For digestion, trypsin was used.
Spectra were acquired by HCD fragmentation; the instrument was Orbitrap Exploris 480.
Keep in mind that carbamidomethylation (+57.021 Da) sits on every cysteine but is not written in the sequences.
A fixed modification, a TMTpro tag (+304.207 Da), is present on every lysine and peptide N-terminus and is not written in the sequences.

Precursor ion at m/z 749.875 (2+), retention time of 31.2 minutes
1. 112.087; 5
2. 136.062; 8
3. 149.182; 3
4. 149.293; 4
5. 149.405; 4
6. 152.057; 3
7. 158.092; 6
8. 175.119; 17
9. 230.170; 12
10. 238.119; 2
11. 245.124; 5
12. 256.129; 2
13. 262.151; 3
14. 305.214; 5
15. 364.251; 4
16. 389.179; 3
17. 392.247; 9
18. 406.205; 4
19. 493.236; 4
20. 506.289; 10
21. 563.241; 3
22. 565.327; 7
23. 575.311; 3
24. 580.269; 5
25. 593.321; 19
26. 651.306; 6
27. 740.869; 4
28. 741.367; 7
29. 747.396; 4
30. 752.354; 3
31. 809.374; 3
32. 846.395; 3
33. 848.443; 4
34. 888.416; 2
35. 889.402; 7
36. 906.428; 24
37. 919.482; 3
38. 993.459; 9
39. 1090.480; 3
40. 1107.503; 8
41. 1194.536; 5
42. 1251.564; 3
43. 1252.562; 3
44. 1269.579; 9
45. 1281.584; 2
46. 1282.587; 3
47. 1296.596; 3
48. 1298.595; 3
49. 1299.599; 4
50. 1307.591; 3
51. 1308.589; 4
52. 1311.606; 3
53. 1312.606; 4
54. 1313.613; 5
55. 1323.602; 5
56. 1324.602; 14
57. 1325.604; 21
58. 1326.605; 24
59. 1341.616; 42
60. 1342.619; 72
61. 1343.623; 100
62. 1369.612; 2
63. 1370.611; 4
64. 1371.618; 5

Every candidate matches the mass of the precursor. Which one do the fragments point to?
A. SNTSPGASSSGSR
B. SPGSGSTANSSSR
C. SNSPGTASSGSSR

Answer C: SNSPGTASSGSSR. Matched b and y ions: 12 for A, 5 for B and 17 for C.

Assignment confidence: 99%
Labelled peaks: [(112.087, "imm. R-NH3"), (158.092, "y1-NH3"), (175.119, "y1"), (238.119, "internal PGT-H2O"), (245.124, "y2-NH3"), (256.129, "internal PGT"), (262.151, "y2"), (305.214, "cleaved tag"), (364.251, "a1"), (389.179, "y4-NH3"), (392.247, "b1"), (406.205, "y4"), (493.236, "y5"), (506.289, "b2"), (563.241, "y6-NH3"), (565.327, "a3"), (575.311, "b3-H2O"), (580.269, "y6"), (593.321, "b3"), (651.306, "y7"), (740.869, "prec-H2O²⁺"), (741.367, "prec-NH3²⁺"), (747.396, "b5"), (752.354, "y8"), (809.374, "y9"), (848.443, "b6"), (888.416, "y10-H2O"), (889.402, "y10-NH3"), (906.428, "y10"), (919.482, "b7"), (993.459, "y11"), (1090.480, "y12-NH3"), (1107.503, "y12")]